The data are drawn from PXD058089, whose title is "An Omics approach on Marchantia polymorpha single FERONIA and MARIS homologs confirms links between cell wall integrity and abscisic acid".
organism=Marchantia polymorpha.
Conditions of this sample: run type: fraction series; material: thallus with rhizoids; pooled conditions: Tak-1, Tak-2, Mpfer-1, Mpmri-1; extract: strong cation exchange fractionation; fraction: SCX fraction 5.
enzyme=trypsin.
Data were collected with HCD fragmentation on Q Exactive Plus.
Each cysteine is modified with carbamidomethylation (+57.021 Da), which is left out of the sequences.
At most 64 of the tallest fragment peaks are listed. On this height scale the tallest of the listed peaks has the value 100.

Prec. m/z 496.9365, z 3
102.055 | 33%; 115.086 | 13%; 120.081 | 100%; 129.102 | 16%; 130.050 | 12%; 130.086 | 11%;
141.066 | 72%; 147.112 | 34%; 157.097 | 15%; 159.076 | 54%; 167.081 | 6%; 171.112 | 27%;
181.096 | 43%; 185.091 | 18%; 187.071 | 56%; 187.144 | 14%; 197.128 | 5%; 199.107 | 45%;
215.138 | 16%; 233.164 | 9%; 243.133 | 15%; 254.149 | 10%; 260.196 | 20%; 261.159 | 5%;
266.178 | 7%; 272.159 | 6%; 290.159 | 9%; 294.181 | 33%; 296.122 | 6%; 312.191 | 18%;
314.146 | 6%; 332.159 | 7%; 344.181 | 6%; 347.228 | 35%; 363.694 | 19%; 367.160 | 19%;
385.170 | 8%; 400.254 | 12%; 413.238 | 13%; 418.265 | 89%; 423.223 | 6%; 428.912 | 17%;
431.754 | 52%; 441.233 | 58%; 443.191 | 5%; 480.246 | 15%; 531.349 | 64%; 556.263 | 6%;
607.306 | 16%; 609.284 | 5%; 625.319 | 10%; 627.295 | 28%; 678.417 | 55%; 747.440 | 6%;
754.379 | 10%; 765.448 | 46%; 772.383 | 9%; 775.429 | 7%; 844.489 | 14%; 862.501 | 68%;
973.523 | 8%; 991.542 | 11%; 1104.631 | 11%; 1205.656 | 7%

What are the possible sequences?
ADPTLEPSFLASLK [99%]

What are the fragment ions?
147.112 [y1], 260.196 [y2], 347.228 [y3], 418.265 [y4], 531.349 [y5], 266.178 [y5^2+], 678.417 [y6], 765.448 [y7], 862.501 [y8], 431.754 [y8^2+], 991.542 [y9], 1104.631 [y10], 187.071 [b2], 385.170 [b4], 627.295 [b6], 129.102 [y1-H2O], 130.086 [y1-NH3], 400.254 [y4-H2O], 747.440 [y7-H2O], 844.489 [y8-H2O], 367.160 [b4-H2O], 480.246 [b5-H2O], 609.284 [b6-H2O], 159.076 [a2], 157.097 [internal PS-CO], 167.081 [internal PS-H2O], 171.112 [internal PT-CO], 181.096 [internal PT-H2O], 185.091 [internal PS], 187.144 [internal TL-CO], 197.128 [internal TL-H2O], 199.107 [internal PT], 215.138 [internal TL], 233.164 [internal FL-CO], 243.133 [internal LE], 254.149 [internal LAS-H2O], 261.159 [internal FL], 272.159 [internal LAS], 294.181 [internal PTL-H2O], 312.191 [internal PTL], 332.159 [internal PSF], 344.181 [internal TLE], 441.233 [internal PTLE], 625.319 [internal PTLEPS], 102.055 [imm. E], 120.081 [imm. F]

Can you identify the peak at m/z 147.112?
That's y1 at m/z 147.112, in other words the last residue (K), charge 1+.

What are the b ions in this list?
b2, b4 and b6.

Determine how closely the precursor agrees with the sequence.
Theoretical m/z = 496.9363, thus error = +0.3 ppm.